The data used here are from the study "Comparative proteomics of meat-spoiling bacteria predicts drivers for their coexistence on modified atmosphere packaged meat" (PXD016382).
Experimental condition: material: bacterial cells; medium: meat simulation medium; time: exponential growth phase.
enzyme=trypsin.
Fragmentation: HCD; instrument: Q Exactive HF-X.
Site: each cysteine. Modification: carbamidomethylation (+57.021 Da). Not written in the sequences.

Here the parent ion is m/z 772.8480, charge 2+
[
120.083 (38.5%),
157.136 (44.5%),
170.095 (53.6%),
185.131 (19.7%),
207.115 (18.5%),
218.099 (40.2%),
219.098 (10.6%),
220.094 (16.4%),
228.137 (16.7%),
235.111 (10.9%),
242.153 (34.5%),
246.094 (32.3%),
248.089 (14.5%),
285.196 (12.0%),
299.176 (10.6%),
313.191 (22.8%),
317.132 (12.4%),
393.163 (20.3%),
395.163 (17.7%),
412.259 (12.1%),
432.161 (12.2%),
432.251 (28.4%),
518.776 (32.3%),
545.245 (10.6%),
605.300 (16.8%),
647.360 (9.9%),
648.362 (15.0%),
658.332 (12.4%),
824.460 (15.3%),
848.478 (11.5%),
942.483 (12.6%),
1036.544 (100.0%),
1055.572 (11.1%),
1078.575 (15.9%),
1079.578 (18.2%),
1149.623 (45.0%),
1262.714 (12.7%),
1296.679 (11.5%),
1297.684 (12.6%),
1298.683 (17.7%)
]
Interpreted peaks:
| m/z | ion |
|---|---|
| 235.111 | b2 +SF |
| 207.115 | a2 |
| 120.083 | Imm-F |
Ranked matches:
#1 SFAAEEWEWFDK (tentative)